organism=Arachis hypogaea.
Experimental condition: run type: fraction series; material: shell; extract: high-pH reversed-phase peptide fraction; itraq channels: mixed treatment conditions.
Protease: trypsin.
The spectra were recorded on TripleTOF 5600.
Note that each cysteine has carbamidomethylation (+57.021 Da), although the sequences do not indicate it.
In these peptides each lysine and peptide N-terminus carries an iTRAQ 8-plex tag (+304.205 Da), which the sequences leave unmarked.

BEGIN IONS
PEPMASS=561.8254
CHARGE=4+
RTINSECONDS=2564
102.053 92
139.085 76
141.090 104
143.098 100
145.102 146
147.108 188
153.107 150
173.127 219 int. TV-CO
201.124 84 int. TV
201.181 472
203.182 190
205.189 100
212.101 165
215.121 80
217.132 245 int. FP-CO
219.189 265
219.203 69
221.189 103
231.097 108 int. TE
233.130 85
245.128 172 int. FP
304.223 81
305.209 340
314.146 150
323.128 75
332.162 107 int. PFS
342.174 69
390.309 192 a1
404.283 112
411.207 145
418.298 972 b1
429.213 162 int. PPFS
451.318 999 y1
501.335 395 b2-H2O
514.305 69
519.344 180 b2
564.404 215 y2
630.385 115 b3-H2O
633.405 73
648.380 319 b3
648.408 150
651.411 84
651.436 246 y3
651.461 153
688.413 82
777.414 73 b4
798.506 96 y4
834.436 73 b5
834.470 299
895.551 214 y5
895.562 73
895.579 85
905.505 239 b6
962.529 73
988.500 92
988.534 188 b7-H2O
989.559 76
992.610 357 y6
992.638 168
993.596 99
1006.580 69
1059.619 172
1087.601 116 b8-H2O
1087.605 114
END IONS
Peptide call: ITEEGATVFPPFSLK (0.99)
Modified residues: only the fixed ones | Elemental formula: C91[13C]14H166N22[15N]2O29 | Monoisotopic mass: 2243.2663 Da | Mass error: +2.8 ppm | Share of listed intensity explained: 54% | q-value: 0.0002 | Measured neutral mass: 2243.272 Da | Order not fixed by the main ion series: T7-F9